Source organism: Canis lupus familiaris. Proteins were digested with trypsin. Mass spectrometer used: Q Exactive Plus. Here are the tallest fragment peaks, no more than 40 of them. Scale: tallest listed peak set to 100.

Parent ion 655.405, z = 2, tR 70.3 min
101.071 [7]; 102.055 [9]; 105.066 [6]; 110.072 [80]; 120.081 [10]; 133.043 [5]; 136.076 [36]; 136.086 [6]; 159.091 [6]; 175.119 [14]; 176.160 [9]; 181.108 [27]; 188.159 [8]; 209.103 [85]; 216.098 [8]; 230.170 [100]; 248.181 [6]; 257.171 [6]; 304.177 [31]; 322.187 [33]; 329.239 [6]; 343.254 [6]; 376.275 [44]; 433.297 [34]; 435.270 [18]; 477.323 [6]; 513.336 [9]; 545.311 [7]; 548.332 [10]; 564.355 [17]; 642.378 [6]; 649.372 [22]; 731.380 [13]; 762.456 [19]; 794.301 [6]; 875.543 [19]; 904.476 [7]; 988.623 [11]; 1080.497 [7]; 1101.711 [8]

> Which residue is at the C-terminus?
Lysine, symbol K.

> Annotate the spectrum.
  376.28 y1
  433.30 y2
  649.37 y4
  762.46 y5
  875.54 y6
  988.62 y7
  1101.71 y8
  209.10 b2
  322.19 b3
  435.27 b4
  304.18 b3-18
  181.11 a2
  110.07 Imm-H
  230.17 whole tag

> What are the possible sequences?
{"HAIILLTDGK(+229.16)": "near certain, 99%"}

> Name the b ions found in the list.
b2, b3 and b4.

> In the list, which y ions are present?
y1, y2, y4, y5, y6, y7 and y8.

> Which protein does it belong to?
Complement C2 (C2, A0A8I3NQQ5), residues 404 to 413.